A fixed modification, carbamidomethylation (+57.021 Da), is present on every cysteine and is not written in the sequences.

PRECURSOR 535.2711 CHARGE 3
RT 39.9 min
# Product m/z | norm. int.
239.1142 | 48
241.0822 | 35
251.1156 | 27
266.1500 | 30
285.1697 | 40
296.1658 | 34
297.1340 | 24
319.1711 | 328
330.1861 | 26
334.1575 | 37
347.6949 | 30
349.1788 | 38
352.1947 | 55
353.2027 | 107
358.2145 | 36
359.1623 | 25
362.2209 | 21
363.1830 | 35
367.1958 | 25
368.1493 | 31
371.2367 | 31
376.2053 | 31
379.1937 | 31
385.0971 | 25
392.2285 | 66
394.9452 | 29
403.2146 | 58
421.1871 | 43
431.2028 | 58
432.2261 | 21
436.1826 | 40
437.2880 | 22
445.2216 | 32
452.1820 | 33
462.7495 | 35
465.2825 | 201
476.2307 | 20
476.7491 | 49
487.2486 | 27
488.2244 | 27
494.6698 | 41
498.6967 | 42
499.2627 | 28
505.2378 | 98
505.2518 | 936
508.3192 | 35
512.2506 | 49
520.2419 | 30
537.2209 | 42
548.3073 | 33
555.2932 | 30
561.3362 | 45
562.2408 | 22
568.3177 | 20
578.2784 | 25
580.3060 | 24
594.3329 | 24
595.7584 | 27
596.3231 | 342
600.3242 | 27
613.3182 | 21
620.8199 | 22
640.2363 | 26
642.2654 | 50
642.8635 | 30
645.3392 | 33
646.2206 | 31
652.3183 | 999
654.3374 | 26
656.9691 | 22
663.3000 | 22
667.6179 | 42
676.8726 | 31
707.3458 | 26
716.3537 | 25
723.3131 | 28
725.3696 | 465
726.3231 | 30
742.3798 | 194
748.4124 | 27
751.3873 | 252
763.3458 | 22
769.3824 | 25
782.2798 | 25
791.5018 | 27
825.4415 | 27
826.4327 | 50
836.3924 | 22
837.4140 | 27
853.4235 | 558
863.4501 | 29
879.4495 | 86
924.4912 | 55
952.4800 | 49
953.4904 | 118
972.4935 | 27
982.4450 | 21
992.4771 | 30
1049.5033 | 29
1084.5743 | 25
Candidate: THLLMEQVFWSGR
Reliability: very high
Modifications: none
Formula: C73H110N20O19S
Calculated monoisotopic mass: 1602.7977 Da
Error: -3.9 ppm
Backbone bonds with an ion: 9 of 12
Protein: TetR-family transcriptional regulator (CCNA_03296, A0A0H3CCR9)
Protein's organism: Caulobacter vibrioides
Observed mass: 1602.791 Da
Marked peaks: 652.3183: y5, 505.2518: y4, 853.4235: b7, 725.3696: b6, 596.3231: b5, 319.1711: y3, 751.3873: y6, 465.2825: b4, 879.4495: y7, 352.1947: b3, 924.4912: a8, 476.7491: b8(2+), 952.4800: b8, 239.1142: b2, 421.1871: int(FWS), 334.1575: int(FW), 358.2145: int(LLM), 363.1830: b6(2+), 376.2053: y6(2+), 487.2486: y4-18, 488.2244: y4-17, 707.3458: b6-18, 367.1958: y6-18(2+), 437.2880: a4, 836.3924: b7-17

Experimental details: The analysed material came from Caulobacter vibrioides NA1000. Experimental condition: strain: NA1000; material: whole cells. Peptides were generated by digestion with trypsin. Acquisition instrument: timsTOF Pro.